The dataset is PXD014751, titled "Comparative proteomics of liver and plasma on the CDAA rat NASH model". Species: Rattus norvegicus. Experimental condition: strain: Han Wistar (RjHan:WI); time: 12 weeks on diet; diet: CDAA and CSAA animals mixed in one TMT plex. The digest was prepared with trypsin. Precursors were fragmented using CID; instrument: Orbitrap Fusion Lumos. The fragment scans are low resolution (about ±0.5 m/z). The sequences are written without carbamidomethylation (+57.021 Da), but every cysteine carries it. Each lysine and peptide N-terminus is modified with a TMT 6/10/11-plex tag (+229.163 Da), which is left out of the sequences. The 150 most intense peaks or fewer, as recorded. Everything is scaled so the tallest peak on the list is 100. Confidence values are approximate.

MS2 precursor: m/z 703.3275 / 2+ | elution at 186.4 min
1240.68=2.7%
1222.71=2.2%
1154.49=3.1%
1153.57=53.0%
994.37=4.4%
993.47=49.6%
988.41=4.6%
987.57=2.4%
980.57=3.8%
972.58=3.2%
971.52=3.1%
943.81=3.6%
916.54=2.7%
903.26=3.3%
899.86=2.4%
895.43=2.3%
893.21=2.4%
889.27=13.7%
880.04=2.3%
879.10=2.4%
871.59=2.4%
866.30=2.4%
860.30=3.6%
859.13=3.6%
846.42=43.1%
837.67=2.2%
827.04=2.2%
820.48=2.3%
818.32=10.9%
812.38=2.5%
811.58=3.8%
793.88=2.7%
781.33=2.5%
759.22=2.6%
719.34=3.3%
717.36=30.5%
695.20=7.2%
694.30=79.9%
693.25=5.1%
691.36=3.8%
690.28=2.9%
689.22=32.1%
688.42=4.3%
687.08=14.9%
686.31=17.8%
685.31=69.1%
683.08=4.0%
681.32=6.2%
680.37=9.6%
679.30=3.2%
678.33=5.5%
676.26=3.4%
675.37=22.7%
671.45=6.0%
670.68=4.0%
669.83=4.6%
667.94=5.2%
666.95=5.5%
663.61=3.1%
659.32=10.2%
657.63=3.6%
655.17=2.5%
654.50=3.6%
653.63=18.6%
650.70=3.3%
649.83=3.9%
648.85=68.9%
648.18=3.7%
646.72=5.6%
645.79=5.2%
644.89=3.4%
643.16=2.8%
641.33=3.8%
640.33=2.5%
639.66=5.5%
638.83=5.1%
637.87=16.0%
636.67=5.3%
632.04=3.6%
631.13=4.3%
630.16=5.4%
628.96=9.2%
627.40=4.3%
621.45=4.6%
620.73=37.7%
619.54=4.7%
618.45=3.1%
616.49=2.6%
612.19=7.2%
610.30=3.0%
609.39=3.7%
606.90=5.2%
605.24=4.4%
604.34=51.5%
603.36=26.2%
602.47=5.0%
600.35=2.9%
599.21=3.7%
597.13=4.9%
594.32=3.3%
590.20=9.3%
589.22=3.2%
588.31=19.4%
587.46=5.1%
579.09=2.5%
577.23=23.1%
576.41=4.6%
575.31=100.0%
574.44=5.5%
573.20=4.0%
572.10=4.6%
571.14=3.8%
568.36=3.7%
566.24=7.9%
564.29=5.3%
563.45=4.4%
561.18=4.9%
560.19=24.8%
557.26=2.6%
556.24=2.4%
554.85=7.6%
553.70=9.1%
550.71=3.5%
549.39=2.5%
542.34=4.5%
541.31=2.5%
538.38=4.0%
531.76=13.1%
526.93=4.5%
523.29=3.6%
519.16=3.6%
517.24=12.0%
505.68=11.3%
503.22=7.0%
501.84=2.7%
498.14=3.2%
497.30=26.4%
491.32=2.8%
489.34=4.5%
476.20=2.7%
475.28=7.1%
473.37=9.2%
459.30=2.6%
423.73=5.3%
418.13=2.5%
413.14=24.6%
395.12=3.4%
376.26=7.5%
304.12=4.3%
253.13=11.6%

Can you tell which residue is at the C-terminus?
F (phenylalanine).

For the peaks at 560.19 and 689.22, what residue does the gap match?
That is a gap of 129.03, so it matches glutamate (E) (residue mass 129.04).

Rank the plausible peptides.
TSVAEEFCSF, probability 99%

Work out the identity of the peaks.
253.13 [y2] | 413.14 [y3] | 560.19 [y4] | 689.22 [y5] | 818.32 [y6] | 889.27 [y7] | 988.41 [y8] | 418.13 [b2] | 517.24 [b3] | 588.31 [b4] | 717.36 [b5] | 846.42 [b6] | 993.47 [b7] | 1153.57 [b8] | 395.12 [y3-18] | 489.34 [a3] | 694.30 [precursor-18^2+] | 561.18 [y4 M+1] | 589.22 [b4 M+1] | 690.28 [y5 M+1] | 994.37 [b7 M+1] | 1154.49 [b8 M+1]